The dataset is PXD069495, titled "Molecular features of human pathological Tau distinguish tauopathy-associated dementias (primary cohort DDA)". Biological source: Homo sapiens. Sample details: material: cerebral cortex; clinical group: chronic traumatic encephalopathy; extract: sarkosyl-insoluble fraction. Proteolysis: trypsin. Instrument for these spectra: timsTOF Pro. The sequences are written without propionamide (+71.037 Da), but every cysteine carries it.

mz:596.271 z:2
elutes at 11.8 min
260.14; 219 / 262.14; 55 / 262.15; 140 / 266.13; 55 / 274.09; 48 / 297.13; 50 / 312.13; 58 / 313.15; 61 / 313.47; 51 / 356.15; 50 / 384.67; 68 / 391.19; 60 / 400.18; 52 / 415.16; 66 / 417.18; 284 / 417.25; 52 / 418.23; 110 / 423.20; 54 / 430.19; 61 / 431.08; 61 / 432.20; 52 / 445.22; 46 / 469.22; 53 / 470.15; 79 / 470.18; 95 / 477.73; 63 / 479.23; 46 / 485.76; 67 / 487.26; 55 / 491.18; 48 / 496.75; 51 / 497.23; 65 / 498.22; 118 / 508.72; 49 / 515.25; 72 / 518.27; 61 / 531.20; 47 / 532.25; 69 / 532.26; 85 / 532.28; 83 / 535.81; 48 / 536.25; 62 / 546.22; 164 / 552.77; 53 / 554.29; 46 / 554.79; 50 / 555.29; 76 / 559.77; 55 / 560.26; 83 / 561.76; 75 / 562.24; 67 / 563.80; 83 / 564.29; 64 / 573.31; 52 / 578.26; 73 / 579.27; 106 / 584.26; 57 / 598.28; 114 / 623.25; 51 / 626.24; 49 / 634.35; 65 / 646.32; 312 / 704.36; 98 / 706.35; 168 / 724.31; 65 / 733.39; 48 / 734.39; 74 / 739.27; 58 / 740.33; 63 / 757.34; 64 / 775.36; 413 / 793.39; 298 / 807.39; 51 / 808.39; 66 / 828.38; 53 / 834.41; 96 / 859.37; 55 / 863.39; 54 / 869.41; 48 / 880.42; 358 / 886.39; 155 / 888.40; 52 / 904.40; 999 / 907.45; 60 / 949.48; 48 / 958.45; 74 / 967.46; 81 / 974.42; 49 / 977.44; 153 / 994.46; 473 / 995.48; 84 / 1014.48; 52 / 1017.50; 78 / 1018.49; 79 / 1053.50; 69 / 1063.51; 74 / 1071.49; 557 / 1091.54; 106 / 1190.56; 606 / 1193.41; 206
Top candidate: CLEENNGVDK 0.50; CIEENNGVDK 0.50
Leucine and isoleucine cannot be told apart here.
Neutral mass: 1190.527 Da
Fragment matches (first sequence): 904.40 [y8]; 775.36 [y7]; 646.32 [y6]; 417.18 [b3]; 260.14 [a2]; 546.22 [b4]; 886.39 [y8-H2O]; 418.23 [y4]; 532.28 [y5]; 1017.50 [y9]; 515.25 [y5-NH3]; 757.34 [y7-H2O]; 262.14 [y2]